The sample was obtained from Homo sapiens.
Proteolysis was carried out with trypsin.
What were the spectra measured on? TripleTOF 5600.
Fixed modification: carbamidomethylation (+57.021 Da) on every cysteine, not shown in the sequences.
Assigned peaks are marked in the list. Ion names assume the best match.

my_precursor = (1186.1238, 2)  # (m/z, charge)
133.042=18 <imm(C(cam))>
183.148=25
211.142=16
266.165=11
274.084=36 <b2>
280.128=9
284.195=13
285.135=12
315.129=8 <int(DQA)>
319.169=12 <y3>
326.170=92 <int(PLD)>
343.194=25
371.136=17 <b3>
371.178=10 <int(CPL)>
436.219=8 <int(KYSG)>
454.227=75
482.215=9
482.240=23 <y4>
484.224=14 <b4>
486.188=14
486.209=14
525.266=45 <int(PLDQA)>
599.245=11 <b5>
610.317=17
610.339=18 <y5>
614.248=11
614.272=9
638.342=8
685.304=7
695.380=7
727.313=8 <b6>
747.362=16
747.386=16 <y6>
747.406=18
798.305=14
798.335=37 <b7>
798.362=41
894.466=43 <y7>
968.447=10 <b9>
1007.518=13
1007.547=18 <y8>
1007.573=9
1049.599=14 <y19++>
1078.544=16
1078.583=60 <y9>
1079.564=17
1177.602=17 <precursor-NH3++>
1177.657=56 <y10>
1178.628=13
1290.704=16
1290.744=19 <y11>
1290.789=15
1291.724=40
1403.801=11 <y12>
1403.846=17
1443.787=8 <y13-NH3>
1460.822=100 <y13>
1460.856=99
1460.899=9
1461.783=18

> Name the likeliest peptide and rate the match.
(+42.01)-ACPLDQAIGLLVAIFHKYSGR (confidence 0.99)

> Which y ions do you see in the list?
y3, y4, y5, y6, y7, y8, y9, y10, y11, y12, y13 and y19.

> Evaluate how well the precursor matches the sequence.
theoretical_mz=1186.1332; error=-7.9 ppm.

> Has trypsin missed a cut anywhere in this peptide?
1 in total, after K17.

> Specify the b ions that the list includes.
b2, b3, b4, b5, b6, b7 and b9.